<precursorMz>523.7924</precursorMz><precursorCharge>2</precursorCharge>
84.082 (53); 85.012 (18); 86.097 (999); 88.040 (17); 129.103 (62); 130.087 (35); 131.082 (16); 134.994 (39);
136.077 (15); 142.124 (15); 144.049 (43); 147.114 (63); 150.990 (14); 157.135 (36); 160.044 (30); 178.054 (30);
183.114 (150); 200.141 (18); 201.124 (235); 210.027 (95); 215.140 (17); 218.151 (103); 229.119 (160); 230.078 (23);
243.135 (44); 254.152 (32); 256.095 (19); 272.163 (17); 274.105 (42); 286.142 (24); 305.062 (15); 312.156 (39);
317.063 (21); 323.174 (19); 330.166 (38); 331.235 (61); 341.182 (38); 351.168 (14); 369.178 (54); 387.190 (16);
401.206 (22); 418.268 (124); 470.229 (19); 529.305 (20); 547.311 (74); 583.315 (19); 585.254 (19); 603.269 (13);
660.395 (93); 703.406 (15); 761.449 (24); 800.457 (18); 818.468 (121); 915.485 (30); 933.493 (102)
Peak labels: y1 +K (147.114) | y2 +A (218.151) | y3 +L (331.235) | y4 +S (418.268) | y5 +E (547.311) | y6 +L (660.395) | y7 +T (761.449) | y8 +G (818.468) | y9 +D (933.493) | b2 +LD (229.119) | b3 +G (286.142) | b4 +T (387.190) | y1-H2O (129.103) | y1-NH3 (130.087) | y2-H2O (200.141) | y5-H2O (529.305) | y8-H2O (800.457) | y9-H2O (915.485) | b4-H2O (369.178) | a2 (201.124) | internal TL (215.140) | internal LE (243.135) | internal GTL-H2O (254.152) | internal DGT-H2O (256.095) | internal GTL (272.163) | internal DGT (274.105) | internal LES-H2O (312.156) | internal LES (330.166) | internal GTLE (401.206) | immonium K-NH3 (84.082) | immonium L/I (86.097) | immonium D (88.040)
Peptide matches:
* LDGTLESLAK (very high)
Mods: none | Theoretical neutral mass: 1045.5655 Da | Precursor error: +4.5 ppm | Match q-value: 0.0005 | Observed mass: 1045.570 Da | Stretches of unproven order: none

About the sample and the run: The sample was digested using trypsin. Fragment spectra were generated by HCD and measured on Q Exactive HF.